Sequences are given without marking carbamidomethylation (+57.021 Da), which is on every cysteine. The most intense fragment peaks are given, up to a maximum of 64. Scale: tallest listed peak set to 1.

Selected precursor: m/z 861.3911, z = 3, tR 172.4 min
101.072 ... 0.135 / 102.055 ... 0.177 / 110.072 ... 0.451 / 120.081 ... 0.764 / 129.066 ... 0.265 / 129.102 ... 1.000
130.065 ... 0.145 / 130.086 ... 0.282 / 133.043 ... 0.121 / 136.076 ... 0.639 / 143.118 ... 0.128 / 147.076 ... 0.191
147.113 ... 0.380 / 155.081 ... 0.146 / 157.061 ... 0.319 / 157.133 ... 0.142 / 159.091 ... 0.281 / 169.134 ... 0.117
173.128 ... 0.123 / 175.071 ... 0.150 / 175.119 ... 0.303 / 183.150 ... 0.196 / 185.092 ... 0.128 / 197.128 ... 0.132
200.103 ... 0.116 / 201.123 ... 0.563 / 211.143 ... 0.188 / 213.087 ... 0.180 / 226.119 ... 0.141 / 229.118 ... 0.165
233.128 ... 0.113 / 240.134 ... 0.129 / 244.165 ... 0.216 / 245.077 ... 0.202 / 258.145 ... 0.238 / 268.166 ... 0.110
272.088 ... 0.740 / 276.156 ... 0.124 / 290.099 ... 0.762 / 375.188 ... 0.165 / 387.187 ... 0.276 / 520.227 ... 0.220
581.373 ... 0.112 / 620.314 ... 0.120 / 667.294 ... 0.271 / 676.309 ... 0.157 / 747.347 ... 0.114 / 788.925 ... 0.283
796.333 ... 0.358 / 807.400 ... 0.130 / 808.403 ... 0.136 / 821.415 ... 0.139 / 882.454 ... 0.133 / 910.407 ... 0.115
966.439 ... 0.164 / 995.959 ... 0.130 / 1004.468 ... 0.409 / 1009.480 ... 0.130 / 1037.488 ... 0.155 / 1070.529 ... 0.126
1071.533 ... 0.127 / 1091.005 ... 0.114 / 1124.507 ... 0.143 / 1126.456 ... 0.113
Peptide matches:
* SSDIGDPLRELGSECGIEFDEEK, almost certain, 99%
PTMs: only the fixed ones | Formula: C107H168N28O44S | Calculated monoisotopic mass: 2581.1490 Da | Mass error: +1.0 ppm | Protein: Dolichyl-diphosphooligosaccharide--protein glycosyltransferase 48 kDa subunit (DDOST, P39656)
Assigned peaks:
mz,ion
147.113,y1 +K
276.156,y2 +E
520.227,y4 +DE
667.294,y5 +F
796.333,y6 +E
966.439,y8 +GI
1004.468,y17^2+
175.071,b2 +SS
290.099,b3 +D
129.102,y1-H2O
130.086,y1-NH3
258.145,y2-H2O
387.187,y3-H2O
995.959,y17-NH3^2+
157.061,b2-H2O
272.088,b3-H2O
147.076,a2
183.150,PL-CO internal
185.092,DP-CO internal
201.123,DI-CO internal
211.143,PL internal
213.087,DP internal
229.118,DI internal
245.077,DE internal
102.055,imm E
120.081,imm F
133.043,imm C(cam)

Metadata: The sample was prepared from Homo sapiens. Sample details: material: primary fibroblasts; treatment: untreated control; extract: cytoplasmic fraction; method: LC-MS/MS data-dependent, Q Exactive, label-free. Which fragmentation method? HCD.